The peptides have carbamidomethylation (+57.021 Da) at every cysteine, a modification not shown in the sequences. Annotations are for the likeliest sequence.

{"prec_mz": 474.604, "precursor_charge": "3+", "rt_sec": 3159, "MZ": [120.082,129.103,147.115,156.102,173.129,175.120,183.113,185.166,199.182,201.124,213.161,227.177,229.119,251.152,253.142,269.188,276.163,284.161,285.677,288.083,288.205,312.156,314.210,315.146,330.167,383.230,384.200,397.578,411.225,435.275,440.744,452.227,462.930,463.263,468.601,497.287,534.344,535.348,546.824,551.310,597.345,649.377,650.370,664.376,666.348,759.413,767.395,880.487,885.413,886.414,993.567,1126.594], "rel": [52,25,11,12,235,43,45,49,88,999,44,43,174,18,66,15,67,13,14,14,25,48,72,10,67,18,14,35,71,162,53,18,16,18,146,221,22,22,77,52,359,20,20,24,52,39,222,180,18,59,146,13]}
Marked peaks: immonium F 120.082, y1-H2O 129.103, y1 147.115, int VI-CO 185.166, int II-CO 199.182, a2 201.124, int VI 213.161, int II 227.177, b2 229.119, y4(2+) 276.163, b3-H2O 312.156, int LTV 314.210, b3 330.167, y6(2+) 384.200, b4-H2O 411.225, y7(2+) 440.744, prec-H2O(3+) 468.601, y8(2+) 497.287, y9(2+) 546.824, y10(2+) 597.345, y5 666.348, y6 767.395, y7 880.487, y8 993.567
Interpretation: DLTVIITDFKEK
Reliability: secure
Other contenders: none in contention
Mods: none; Molecular formula: C65H108N14O21; Matched intensity: 75%; Cleavages seen: 8 of 11; Protein match: YY1-associated factor 2 (YAF2, Q8IY57); Organism: Homo sapiens; Neutral mass: 1420.790 Da; Stretches of unproven order: D1-L2, F9-E11

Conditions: Derived from Homo sapiens. Fragment ions were generated by HCD.